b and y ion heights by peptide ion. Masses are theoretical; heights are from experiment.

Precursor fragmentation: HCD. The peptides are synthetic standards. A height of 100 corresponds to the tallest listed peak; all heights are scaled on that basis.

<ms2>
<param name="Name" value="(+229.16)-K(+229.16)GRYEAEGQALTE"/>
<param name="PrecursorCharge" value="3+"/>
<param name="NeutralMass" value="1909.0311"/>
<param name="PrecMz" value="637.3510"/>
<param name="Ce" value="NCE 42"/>
<moz>148.060 249.108 294.218 400.779 482.311 546.832 582.351 587.428 644.450 646.872 675.383 739.412 774.930 1349.758 1477.816</moz>
<i>49 46 2 7 1 14 6 4 1 28 56 100 17 3 2</i>
<ion>"y1" "y2" "b1++" "b3++" "b4++" "b5++" "b6++" "b1" "b2" "b7++" "b8++" "b9++" "b10++" "b8" "b9"</ion>
</ms2>

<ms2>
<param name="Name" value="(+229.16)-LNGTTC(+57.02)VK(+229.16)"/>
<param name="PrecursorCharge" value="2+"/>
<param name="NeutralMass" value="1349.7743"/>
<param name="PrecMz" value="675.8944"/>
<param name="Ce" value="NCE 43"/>
<moz>343.254 376.276 457.297 475.344 514.319 615.366 635.375 716.414 736.422 876.445 894.492 1008.535</moz>
<i>76 100 35 20 22 30 36 18 21 41 21 16</i>
<ion>"b1" "y1" "b2" "y2" "b3" "b4" "y3" "b5" "y4" "b6" "y6" "y7"</ion>
</ms2>

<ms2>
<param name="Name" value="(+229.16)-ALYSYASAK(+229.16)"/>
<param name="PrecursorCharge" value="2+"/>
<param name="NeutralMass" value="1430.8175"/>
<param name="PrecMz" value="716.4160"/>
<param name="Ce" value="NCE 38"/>
<moz>301.207 376.276 414.291 447.313 534.345 577.355 605.382 664.387 768.445 827.450 855.477 898.487 985.519 1018.541 1131.625</moz>
<i>100 53 68 25 36 33 28 23 15 12 23 10 5 11 3</i>
<ion>"b1" "y1" "b2" "y2" "y3" "b3" "y4" "b4" "y5" "b5" "y6" "b6" "b7" "y7" "y8"</ion>
</ms2>

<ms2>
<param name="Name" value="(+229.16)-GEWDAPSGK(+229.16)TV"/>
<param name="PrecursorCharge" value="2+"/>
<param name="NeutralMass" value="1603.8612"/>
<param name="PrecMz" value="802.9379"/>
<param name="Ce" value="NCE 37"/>
<moz>287.192 416.234 576.392 602.314 633.413 693.875 717.341 720.445 744.398 788.378 817.498 885.430 888.535 972.462 1003.562 1029.484 1189.641 1318.684</moz>
<i>11 29 4 11 8 16 100 5 6 30 46 3 46 4 10 2 7 2</i>
<ion>"b1" "b2" "y3" "b3" "y4" "b9++" "b4" "y5" "b10++" "b5" "y6" "b6" "y7" "b7" "y8" "b8" "y9" "y10"</ion>
</ms2>